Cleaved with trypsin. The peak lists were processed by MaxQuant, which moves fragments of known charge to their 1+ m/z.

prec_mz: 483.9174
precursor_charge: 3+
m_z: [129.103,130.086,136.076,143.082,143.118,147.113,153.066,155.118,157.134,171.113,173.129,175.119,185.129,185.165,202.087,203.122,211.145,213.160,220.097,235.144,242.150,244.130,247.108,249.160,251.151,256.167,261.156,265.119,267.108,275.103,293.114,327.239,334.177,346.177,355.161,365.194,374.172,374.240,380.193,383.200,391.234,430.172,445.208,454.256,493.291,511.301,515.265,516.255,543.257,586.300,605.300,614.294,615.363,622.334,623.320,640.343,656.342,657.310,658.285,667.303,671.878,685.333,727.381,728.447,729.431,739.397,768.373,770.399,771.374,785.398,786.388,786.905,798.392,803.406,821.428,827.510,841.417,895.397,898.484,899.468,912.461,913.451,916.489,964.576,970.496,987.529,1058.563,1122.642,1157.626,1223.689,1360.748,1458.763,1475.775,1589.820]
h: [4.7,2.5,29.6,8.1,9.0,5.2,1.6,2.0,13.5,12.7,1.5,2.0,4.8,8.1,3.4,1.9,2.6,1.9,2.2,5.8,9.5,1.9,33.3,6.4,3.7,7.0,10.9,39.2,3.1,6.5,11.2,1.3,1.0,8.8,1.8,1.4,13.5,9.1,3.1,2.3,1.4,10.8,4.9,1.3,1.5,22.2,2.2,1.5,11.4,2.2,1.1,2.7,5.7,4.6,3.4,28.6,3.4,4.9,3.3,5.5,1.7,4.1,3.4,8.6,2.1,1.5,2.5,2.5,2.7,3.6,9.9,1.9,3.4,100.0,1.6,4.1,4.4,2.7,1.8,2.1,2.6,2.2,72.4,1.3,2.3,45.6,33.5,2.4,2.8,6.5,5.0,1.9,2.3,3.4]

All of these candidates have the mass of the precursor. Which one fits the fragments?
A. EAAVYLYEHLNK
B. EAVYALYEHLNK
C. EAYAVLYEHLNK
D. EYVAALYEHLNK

Candidate D.

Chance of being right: 0.99
Ions assigned:
y6	803.406
y7	916.489
y8	987.529
a2	265.119
y9	1058.563
immonium Y	136.076
y5	640.343
y4	511.301
internal AL-28	157.134
b3-18	374.172
internal VA	171.113
internal LYEH	543.257
b2	293.114
y2	261.156
internal YEH	430.172
internal VAA	242.150
y3	374.240
internal VA-28	143.118
internal AA	143.082
internal AAL	256.167
b2-18	275.103
y1	147.113
b4-18	445.208
internal AL	185.129
y1-18	129.103
y5-18	622.334
internal HL	251.151
y6-18	785.398
y5-17	623.320
internal EH	267.108
internal EHL	380.193
y10	1157.626
y1-17	130.086
y8-17	970.496
y7-17	899.468
y2-17	244.130
y7-18	898.484
y4-18	493.291
internal HLN	365.194
internal YVA	334.177